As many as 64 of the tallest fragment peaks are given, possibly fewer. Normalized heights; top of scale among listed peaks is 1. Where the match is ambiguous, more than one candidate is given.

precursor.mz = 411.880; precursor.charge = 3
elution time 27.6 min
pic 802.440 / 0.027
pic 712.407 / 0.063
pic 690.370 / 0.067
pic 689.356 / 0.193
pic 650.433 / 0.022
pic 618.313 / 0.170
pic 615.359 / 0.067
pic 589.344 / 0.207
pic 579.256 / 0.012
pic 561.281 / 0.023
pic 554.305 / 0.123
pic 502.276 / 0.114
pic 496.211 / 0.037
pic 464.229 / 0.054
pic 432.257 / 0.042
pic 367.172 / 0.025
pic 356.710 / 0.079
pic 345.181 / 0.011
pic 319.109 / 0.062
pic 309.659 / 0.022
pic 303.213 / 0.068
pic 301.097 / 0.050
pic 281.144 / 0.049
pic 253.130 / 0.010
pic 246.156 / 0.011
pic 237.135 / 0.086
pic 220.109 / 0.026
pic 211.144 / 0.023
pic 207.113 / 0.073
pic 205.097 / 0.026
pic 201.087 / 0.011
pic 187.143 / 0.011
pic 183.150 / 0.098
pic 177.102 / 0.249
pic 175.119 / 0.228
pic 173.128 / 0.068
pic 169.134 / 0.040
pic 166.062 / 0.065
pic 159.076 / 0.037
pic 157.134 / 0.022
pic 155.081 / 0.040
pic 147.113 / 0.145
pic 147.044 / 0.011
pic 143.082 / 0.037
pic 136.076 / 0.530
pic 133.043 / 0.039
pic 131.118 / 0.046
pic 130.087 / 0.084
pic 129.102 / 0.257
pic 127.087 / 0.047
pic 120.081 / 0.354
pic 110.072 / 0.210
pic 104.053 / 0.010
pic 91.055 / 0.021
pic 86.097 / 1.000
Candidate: IC(cam)GTIAADEKR (99%)
Modifications: carbamidomethylation on C2
Chemical formula: C50H88N16O18S
Calculated monoisotopic mass: 1232.6183 Da
Share of listed intensity explained: 35%
Bond coverage: 6 of 10
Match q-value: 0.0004
Observed mass: 1232.618 Da
Stretches of unproven order: I1-T4, A7-D8
Ions assigned:
ion	m/z
imm. L/I	86.097
imm. C(cam)	133.043
y1	175.119
int. C(cam)GT-H2O	301.097
y2	303.213
y5(2+)	309.659
int. C(cam)GT	319.109
y6(2+)	345.181
y3	432.257
y5	618.313
y6	689.356
y7	802.440

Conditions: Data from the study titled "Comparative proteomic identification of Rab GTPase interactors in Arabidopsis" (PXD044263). Species sampled: Arabidopsis thaliana. The sample: strain: Col-0; material: roots; treatment: naphthyl acetic acid; dose: 5 µM; time: 3 days after treatment (17 days growth); medium: 0.3x Murashige and Skoog, 1% sucrose, liquid; extract: anti-GFP co-immunoprecipitation of crosslinked microsomes. Proteolytic enzyme: trypsin. For these measurements the instrument was Q Exactive.